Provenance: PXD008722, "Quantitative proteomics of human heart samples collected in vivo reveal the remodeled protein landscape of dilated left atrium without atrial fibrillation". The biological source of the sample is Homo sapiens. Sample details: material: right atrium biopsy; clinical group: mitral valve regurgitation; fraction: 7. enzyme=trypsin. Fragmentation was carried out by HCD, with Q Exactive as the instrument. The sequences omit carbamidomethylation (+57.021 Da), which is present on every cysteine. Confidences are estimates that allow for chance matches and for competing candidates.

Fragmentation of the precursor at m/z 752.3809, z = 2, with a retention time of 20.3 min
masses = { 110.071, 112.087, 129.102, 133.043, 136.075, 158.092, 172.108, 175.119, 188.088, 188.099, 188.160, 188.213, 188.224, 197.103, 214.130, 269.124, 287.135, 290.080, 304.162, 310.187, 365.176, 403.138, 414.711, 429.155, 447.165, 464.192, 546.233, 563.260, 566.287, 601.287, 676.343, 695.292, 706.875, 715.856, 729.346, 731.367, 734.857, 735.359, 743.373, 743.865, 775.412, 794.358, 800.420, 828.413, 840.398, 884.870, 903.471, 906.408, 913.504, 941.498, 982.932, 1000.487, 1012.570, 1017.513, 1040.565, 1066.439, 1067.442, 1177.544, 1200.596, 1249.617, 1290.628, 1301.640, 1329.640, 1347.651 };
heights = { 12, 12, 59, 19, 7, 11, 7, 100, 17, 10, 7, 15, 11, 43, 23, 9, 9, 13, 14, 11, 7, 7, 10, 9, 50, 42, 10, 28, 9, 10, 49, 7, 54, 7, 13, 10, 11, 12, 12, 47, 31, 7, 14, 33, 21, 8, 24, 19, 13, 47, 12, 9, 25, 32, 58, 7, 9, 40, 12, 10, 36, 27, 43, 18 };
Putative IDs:
1) GRICNQVLVCER	secure, 99%
PTMs: only the fixed ones
Molecular formula: C60H106N22O19S2
Calculated monoisotopic mass: 1502.7446 Da
Precursor mass error: +1.8 ppm
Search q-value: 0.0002
Neutral mass: 1502.747 Da
Stretches of unproven order: G1-R2
Peak identities: imm R-NH3 (112.087) | imm C(cam) (133.043) | y1-NH3 (158.092) | y1 (175.119) | b2-NH3 (197.103) | b2 (214.130) | y2-NH3 (287.135) | internal-CE (290.080) | y2 (304.162) | b3-NH3 (310.187) | b6^2 (365.176) | internal-CNQ (403.138) | b7^2 (414.711) | y3-NH3 (447.165) | y3 (464.192) | y4-NH3 (546.233) | y4 (563.260) | b5 (601.287) | y5 (676.343) | b6 (729.346) | p-H2O^2 (743.373) | p-NH3^2 (743.865) | y6 (775.412) | a7 (800.420) | b7 (828.413) | y7 (903.471) | a8 (913.504) | b8 (941.498) | y8-NH3 (1000.487) | a9 (1012.570) | y8 (1017.513) | b9 (1040.565) | y9 (1177.544) | b10 (1200.596) | y10 (1290.628) | a11 (1301.640) | b11 (1329.640)